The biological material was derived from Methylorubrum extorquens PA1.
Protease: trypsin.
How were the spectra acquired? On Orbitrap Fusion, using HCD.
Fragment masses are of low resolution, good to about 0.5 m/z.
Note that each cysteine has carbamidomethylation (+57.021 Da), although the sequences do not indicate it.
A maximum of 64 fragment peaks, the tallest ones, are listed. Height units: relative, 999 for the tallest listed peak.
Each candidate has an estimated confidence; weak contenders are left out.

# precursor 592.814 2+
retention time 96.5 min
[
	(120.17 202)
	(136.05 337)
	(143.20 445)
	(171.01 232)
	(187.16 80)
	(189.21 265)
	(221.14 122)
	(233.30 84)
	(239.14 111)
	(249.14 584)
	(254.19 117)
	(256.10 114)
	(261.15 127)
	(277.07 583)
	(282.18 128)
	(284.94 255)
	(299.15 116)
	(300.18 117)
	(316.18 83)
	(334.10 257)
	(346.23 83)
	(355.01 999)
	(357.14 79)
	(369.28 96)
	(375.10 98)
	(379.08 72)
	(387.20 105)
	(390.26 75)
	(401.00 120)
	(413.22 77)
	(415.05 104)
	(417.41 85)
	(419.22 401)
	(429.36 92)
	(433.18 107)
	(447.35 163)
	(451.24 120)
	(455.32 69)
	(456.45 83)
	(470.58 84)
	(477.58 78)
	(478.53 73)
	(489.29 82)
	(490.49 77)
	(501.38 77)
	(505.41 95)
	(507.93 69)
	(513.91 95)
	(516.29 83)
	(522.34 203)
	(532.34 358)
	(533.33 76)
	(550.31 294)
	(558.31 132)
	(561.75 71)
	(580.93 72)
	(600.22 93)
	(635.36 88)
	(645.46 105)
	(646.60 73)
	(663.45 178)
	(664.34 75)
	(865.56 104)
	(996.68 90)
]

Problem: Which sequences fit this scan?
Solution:
1. YISSVLFEGIG	99%

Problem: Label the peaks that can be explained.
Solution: 120.17 is Imm-F, 189.21 is y2+, 249.14 is a2+, 277.07 is b2+, 346.23 is b3-H2O+, 357.14 is y4-H2O+, 375.10 is y4+, 433.18 is b4-H2O+, 451.24 is b4+, 522.34 is y5+, 532.34 is b5-H2O+, 550.31 is b5+, 635.36 is y6+, 645.46 is b6-H2O+, 663.45 is b6+, 664.34 is b6+ 13C, 996.68 is b9+

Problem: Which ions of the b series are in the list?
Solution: b2, b4, b5, b6 and b9.